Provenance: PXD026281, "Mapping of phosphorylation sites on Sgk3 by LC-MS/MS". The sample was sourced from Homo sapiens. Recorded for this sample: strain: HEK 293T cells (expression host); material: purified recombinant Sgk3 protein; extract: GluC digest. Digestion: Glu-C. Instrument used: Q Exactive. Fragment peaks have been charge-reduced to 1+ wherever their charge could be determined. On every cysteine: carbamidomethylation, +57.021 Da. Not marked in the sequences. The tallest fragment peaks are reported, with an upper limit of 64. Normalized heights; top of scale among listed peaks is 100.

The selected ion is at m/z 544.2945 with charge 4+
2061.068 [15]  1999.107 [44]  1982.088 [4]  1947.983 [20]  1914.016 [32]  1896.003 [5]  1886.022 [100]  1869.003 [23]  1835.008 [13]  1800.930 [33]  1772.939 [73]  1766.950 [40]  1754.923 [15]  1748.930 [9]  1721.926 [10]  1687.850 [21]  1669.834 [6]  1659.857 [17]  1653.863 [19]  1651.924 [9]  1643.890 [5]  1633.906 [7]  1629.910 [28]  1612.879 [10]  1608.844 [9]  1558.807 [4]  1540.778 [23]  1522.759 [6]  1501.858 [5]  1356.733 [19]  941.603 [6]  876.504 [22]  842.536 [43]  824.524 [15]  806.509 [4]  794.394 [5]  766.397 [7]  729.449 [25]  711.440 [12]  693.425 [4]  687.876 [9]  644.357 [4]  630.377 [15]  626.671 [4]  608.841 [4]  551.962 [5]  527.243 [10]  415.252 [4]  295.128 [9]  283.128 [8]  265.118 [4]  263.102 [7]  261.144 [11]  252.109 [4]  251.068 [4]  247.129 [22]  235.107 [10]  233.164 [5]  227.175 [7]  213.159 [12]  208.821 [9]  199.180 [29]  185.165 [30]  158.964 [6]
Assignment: LLEKDRQNRLGAKEDFLE, fairly high
Modifications: none
Formula: C94H156N28O31
Calculated monoisotopic mass: 2173.1491 Da
Error: -0.1 ppm
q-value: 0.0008
Protein match: Serine/threonine-protein kinase Sgk3 (SGK3, Q96BR1)
Residues: 395-412
Fragment matches: 199.180 (a2); 227.175 (b2); 261.144 (y2); 1558.807 (y13-NH3); 1633.906 (b14-H2O); 1651.924 (b14); 1748.930 (b15-H2O); 1766.950 (b15); 1800.930 (y15-H2O); 1886.022 (a16); 1896.003 (b16-H2O); 1914.016 (b16); 1947.983 (y16); 2061.068 (y17)